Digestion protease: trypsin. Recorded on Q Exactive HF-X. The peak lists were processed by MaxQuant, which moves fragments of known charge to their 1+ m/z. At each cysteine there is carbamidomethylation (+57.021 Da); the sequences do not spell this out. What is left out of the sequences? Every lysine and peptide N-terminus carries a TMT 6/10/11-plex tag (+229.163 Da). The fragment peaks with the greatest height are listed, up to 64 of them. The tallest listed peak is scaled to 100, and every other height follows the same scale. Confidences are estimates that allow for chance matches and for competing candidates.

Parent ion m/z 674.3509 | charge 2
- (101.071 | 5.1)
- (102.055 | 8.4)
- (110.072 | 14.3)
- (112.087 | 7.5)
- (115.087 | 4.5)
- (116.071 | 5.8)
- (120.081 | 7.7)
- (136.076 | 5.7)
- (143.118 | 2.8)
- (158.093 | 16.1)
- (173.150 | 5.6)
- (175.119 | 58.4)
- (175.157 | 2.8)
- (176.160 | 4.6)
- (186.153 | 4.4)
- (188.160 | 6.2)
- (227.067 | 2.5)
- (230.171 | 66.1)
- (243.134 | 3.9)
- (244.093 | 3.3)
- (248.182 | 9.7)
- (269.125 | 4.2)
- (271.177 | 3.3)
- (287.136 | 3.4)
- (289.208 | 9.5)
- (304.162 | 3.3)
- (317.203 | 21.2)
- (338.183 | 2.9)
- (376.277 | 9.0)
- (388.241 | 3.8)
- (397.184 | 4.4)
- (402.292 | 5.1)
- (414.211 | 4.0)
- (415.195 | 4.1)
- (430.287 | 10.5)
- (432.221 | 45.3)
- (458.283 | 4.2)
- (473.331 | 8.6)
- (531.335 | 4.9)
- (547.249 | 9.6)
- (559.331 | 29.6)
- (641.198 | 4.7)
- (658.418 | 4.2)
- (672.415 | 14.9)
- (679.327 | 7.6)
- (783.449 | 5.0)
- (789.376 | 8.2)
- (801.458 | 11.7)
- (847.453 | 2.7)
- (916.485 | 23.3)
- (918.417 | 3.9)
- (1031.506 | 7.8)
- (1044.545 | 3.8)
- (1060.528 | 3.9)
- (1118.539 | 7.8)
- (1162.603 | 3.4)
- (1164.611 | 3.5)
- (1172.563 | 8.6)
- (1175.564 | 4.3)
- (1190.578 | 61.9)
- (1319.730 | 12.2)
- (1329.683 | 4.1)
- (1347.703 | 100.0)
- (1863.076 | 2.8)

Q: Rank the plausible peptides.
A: SLELEDQER - 0.99

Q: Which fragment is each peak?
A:
1347.70 → parent+
230.17 → intact tag
175.12 → y1+
432.22 → y3+
559.33 → b3+
916.49 → b6+
317.20 → b1+
158.09 → y1-NH3+
672.42 → b4+
801.46 → b5+
430.29 → b2+
547.25 → y4+
289.21 → a1+
102.06 → imm. E
789.38 → y6+
1031.51 → y8+
112.09 → imm. R-NH3
402.29 → a2+
101.07 → imm. Q
783.45 → b5-H2O+
531.34 → a3+
415.20 → y3-NH3+
414.21 → y3-H2O+
243.13 → int(LE)
918.42 → y7+
1044.55 → b7+
287.14 → y2-NH3+
304.16 → y2+
244.09 → int(DQ)

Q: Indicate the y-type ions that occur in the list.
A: y1, y2, y3, y4, y6, y7 and y8.